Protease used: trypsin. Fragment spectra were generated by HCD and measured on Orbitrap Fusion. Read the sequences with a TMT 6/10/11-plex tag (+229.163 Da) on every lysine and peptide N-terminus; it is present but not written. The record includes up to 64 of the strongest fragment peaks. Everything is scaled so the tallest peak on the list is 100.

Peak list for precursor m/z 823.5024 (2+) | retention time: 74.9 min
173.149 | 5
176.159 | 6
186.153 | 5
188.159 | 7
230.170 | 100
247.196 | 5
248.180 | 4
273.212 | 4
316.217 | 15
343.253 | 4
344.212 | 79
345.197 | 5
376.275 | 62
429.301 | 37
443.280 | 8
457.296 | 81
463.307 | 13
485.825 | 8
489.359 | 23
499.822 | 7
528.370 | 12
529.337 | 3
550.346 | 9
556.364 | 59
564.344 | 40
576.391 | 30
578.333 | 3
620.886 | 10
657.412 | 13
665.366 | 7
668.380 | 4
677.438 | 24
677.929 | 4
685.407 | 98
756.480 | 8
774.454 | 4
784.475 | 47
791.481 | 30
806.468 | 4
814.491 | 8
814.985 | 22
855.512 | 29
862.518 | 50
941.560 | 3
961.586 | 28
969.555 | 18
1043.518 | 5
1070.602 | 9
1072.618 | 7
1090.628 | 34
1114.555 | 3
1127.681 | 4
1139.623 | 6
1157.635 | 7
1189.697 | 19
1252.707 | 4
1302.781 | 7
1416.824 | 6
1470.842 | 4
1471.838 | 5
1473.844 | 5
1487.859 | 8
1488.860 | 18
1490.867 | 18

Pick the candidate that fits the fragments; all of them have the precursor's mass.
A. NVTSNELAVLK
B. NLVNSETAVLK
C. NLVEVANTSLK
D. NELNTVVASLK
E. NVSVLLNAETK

Option: C; peptide: NLVEVANTSLK. Matching b and y ions: 6 for A, 9 for B, 19 for C, 7 for D and 4 for E.

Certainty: 90%
Annotated peaks: 230.170 [whole tag]; 316.217 [a1]; 344.212 [b1]; 376.275 [y1]; 429.301 [a2]; 457.296 [b2]; 489.359 [y2]; 528.370 [a3]; 556.364 [b3]; 576.391 [y3]; 657.412 [a4]; 668.380 [b4-NH3]; 677.438 [y4]; 685.407 [b4]; 756.480 [a5]; 774.454 [y5-NH3]; 784.475 [b5]; 791.481 [y5]; 814.491 [precursor-H2O 2+]; 814.985 [precursor-NH3 2+]; 855.512 [b6]; 862.518 [y6]; 941.560 [a7]; 961.586 [y7]; 969.555 [b7]; 1070.602 [b8]; 1072.618 [y8-H2O]; 1090.628 [y8]; 1139.623 [b9-H2O]; 1157.635 [b9]; 1189.697 [y9]; 1252.707 [b10-H2O]; 1302.781 [y10]
Further peaks fit a co-eluting peptide: KSPNLEILAGGTYSDSK (3+, m/z 823.14): 463.307 [y2]; 578.333 [y3]; 665.366 [y4]; 1043.518 [y8]; 1114.555 [y9]; 1127.681 [b6]